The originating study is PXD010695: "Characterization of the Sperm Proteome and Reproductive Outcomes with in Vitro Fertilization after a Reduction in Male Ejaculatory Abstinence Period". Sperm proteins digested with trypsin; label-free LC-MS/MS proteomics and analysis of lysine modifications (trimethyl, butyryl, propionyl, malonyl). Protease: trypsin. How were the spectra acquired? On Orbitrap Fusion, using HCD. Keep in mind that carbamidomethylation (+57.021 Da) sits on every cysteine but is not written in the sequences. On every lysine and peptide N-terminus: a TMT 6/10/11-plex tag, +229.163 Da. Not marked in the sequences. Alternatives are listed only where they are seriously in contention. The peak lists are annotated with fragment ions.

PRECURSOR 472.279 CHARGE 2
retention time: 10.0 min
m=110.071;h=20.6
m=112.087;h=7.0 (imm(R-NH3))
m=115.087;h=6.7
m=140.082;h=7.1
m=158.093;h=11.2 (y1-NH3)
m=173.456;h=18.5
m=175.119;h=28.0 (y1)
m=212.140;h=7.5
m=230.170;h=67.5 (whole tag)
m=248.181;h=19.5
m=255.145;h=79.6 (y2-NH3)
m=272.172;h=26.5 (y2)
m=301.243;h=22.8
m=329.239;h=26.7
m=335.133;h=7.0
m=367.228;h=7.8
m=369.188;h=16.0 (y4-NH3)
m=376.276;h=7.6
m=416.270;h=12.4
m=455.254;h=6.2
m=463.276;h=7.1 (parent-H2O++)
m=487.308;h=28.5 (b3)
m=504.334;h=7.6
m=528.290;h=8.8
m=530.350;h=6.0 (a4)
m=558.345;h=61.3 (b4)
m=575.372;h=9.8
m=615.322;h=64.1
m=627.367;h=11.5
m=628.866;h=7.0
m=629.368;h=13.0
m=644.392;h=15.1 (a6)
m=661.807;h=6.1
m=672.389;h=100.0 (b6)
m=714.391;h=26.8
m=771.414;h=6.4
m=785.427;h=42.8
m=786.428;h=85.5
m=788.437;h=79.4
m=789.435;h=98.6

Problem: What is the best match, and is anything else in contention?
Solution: SLGAGGPR
How sure: secure

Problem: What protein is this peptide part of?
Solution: Coiled-coil domain-containing protein 102A (CCDC102A, Q96A19), residues 219 to 226.

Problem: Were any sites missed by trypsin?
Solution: None.

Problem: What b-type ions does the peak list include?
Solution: b3, b4 and b6.

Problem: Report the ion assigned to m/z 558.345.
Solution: The peak at m/z 558.345 belongs to b4, i.e. the first 4 residues (SLGA), charge 1+.